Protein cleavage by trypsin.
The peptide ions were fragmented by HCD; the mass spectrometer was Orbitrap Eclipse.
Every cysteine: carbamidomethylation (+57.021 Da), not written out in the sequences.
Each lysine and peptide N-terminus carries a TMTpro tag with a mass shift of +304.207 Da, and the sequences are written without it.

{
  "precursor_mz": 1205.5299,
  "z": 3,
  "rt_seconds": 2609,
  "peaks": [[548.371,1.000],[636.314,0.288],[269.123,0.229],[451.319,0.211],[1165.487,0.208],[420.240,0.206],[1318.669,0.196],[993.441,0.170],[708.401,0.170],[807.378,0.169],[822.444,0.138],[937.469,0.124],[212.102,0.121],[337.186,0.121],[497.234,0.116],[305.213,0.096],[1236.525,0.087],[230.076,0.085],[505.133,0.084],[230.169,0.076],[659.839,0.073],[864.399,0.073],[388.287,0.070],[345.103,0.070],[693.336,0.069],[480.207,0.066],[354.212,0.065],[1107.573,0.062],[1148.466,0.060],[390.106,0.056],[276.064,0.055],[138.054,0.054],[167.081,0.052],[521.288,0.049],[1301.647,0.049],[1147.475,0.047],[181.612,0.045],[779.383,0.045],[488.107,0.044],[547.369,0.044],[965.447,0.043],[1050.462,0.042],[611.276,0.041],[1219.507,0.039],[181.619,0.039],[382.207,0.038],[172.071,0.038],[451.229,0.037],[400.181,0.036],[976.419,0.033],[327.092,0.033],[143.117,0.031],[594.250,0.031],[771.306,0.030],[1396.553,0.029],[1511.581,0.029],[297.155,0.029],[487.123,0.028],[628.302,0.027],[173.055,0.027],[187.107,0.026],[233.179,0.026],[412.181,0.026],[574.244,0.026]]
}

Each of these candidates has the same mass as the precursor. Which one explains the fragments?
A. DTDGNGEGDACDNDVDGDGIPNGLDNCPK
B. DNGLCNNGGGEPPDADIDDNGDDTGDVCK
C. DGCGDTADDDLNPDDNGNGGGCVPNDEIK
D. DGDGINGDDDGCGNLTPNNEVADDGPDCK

A, sequence DTDGNGEGDACDNDVDGDGIPNGLDNCPK.

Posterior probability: 0.99
Marked peaks:
451.32: y1
548.37: y2
708.40: y3
822.44: y4
937.47: y5
1107.57: y7
1318.67: y9
659.84: y9(2+)
420.24: b1
521.29: b2
636.31: b3
693.34: b4
807.38: b5
864.40: b6
993.44: b7
1050.46: b8
1165.49: b9
1236.53: b10
1396.55: b11
1511.58: b12
1301.65: y9-NH3
976.42: b7-NH3
1147.48: b9-H2O
1148.47: b9-NH3
1219.51: b10-NH3
779.38: a5
965.45: a7
172.07: int(GN)
173.06: int(DG)
212.10: int(PN)
230.08: int(DN)
269.12: int(PNG)
276.06: int(CD)
345.10: int(DND)
382.21: int(GIPN)
390.11: int(CDN)
400.18: int(NGLD)
497.23: int(PNGLD)
505.13: int(CDND)
611.28: int(PNGLDN)
305.21: intact tag